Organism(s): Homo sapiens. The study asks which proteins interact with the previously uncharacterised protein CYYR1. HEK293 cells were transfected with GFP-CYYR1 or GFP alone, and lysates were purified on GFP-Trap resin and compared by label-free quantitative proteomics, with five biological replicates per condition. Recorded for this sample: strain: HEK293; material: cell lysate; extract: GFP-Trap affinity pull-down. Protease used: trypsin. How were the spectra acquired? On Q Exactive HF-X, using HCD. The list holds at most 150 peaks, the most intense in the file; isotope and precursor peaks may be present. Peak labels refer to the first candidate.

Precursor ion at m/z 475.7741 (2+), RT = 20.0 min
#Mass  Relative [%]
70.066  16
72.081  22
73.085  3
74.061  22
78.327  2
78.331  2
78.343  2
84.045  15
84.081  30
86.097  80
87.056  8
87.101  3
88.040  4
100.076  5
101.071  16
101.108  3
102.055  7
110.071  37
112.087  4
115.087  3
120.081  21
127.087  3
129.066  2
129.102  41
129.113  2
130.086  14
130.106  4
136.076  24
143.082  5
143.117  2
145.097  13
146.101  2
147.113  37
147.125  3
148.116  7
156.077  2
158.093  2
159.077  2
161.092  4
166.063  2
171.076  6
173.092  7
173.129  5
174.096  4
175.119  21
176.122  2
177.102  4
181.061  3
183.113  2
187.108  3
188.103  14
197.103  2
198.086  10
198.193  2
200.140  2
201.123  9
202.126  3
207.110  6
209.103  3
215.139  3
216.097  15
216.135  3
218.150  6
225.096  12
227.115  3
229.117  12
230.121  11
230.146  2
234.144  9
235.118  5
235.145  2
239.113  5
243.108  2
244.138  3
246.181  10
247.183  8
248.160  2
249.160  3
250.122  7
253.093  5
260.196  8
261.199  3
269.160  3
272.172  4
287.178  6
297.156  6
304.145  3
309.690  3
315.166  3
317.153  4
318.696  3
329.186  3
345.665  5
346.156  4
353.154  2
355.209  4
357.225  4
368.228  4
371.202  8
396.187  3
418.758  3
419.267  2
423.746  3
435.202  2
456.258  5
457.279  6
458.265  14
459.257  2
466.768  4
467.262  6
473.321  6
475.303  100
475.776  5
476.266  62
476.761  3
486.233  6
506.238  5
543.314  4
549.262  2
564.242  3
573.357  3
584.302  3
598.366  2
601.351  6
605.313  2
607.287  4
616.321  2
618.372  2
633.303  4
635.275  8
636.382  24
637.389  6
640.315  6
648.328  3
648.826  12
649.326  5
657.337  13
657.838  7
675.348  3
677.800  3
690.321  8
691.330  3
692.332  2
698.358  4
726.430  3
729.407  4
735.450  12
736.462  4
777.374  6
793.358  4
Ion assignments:
ion	m/z
imm K-NH3	84.081
imm Y	136.076
y5	636.382
imm T	74.061
imm V	72.081
y1	175.119
b2	216.097
a2	188.103
y6	735.450
b2-H2O	198.086
a1	87.056
b3-H2O	297.156
y4	473.321
prec-NH3 2+	467.262
y5 isotope	637.389
prec 2+	475.776
imm R-NH3	112.087
y6 2+	368.228
prec-H2O 2+	466.768
b6	648.328
y5 2+	318.696
imm V isotope	73.085
b3	315.166
imm K	101.108
y1-NH3	158.093
imm R	129.113
y1 isotope	176.122
b5	549.262
Top hit: NTVYAVKR - confident, 99%
Mods: none; Molecular formula: C42H71N13O12; Precursor error: -0.9 ppm; Bond coverage: 6 of 7; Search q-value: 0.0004; Source protein: Interleukin-1 receptor-associated kinase 1 (IRAK1, P51617); Species: Homo sapiens; Observed mass: 949.534 Da; Residues whose order the peaks leave open: N1-T2
Probably mixed in: LSRPFQNQTHAK [z=3] - y1 147.113, b2 201.123, y2 218.150, y3 355.209, b3 357.225, y4 456.258, y6 698.358, b6 729.407